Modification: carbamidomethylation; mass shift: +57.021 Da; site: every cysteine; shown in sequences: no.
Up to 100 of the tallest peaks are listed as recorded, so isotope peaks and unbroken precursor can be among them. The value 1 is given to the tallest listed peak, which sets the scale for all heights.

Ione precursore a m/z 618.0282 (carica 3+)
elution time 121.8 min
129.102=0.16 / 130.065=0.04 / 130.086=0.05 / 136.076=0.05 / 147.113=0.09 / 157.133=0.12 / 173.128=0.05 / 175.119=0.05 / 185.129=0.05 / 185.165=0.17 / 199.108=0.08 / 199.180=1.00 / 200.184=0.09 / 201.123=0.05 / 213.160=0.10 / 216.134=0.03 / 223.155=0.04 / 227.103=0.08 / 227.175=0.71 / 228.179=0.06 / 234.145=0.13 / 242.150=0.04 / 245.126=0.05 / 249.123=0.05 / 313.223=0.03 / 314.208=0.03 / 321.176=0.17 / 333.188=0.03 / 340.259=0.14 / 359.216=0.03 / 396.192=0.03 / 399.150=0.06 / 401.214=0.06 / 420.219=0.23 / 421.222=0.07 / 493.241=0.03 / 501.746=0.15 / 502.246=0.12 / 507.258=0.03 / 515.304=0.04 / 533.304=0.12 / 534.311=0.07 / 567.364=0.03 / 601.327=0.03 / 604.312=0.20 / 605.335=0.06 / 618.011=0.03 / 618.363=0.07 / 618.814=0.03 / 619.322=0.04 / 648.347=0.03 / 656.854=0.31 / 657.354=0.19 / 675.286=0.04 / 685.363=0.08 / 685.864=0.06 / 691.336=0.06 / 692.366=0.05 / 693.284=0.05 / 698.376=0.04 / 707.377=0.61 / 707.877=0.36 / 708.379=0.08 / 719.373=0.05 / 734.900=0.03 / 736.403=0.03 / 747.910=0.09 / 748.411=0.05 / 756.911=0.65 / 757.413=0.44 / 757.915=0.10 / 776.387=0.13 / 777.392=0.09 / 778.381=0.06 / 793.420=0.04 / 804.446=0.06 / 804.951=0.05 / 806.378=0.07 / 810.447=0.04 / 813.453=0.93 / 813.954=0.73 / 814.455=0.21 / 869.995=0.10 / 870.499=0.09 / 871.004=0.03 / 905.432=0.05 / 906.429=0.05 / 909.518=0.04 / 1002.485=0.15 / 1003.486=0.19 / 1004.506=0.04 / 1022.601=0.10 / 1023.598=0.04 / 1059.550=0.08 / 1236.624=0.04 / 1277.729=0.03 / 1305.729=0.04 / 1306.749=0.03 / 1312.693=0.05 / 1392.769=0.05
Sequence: LLLVTPRPGTISPWSSK
Estimated confidence: 99%
PTMs: none
Elemental formula: C86H142N22O23
Error: +0.5 ppm
Matched intensity: 71%
Protein's organism: Escherichia coli
Measured neutral mass: 1851.063 Da
Residues the ladder does not order: P6-R7, P8-I11
Fragment matches:
m/z 129.102: y1-18
m/z 130.086: y1-17
m/z 147.113: y1
m/z 173.128: internal-VT-28
m/z 185.165: internal-LV-28
m/z 199.108: internal-TP
m/z 199.180: a2
m/z 200.184: a2 isotope
m/z 201.123: internal-VT
m/z 213.160: internal-LV
m/z 216.134: y2-18
m/z 227.175: b2
m/z 228.179: b2 isotope
m/z 234.145: y2
m/z 245.126: y4-18^2+
m/z 314.208: internal-LVT
m/z 321.176: y3
m/z 340.259: b3
m/z 507.258: y4
m/z 604.312: y5
m/z 656.854: y12^2+
m/z 657.354: y12^2+ isotope
m/z 691.336: y6
m/z 698.376: y13-18^2+
m/z 707.377: y13^2+
m/z 707.877: y13^2+ isotope
m/z 708.379: y13^2+ 2nd isotope
m/z 747.910: y14-18^2+
m/z 748.411: y14-18^2+ isotope
m/z 756.911: y14^2+
m/z 757.413: y14^2+ isotope
m/z 757.915: y14^2+ 2nd isotope
m/z 804.446: y15-18^2+
m/z 804.951: y15-18^2+ isotope
m/z 813.453: y15^2+
m/z 813.954: y15^2+ isotope
m/z 814.455: y15^2+ 2nd isotope
m/z 869.995: y16^2+
m/z 870.499: y16^2+ isotope
m/z 871.004: y16^2+ 2nd isotope
m/z 1059.550: y10
m/z 1312.693: y12
Probably mixed in: RGNDYSILNTVSENLTYKPER (4+), giving y1 175.119, y3 401.214, y6 793.420, b7 806.378, y10 1236.624

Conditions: The study's record names Escherichia coli and Bacillus subtilis subsp. subtilis 6051-HGW. Recorded for this sample: strain: K12; material: cells; medium: M9 minimal medium with glucose; treatment: glucose-2-13C labeling; dose: 0% 13C2 glucose (natural abundance). Protein cleavage by trypsin. Tandem mass spectra were obtained on Q Exactive Plus by means of HCD fragmentation.